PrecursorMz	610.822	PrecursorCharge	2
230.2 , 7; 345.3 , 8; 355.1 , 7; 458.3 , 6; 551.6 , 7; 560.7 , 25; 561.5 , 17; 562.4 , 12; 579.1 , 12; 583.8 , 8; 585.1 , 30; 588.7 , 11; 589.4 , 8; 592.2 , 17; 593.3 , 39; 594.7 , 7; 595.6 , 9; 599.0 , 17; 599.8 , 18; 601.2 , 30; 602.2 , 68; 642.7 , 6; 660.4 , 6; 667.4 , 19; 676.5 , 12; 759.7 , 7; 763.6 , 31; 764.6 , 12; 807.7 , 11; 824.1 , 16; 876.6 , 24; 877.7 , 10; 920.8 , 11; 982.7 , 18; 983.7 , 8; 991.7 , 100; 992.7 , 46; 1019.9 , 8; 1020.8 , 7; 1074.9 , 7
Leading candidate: TKDLSDAELTK (0.99)
Modified residues: none
Share of listed intensity explained: 52%
Bonds covered: 6 of 10
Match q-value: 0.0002
Neutral mass: 1219.629 Da
Order not shown by the fragments: A7-K11
Peak assignments: 345.3 = b3, 458.3 = b4, 551.6 = y10-18^2, 560.7 = y10^2, 561.5 = y5, 602.2 = prec-18^2, 660.4 = b6, 676.5 = y6, 763.6 = y7, 764.6 = y7+i, 876.6 = y8, 877.7 = y8+i, 991.7 = y9, 992.7 = y9+i

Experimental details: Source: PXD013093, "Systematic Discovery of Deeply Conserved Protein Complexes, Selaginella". Sample from Selaginella moellendorffii. Experimental condition: run type: fraction series; material: green tissue; extract: native protein extract, size exclusion chromatography; fraction: SEC fraction 06. The enzyme used for digestion was trypsin. The experiment used Orbitrap Fusion Lumos as its mass spectrometer. Expect fragment mass errors of up to 0.5 m/z.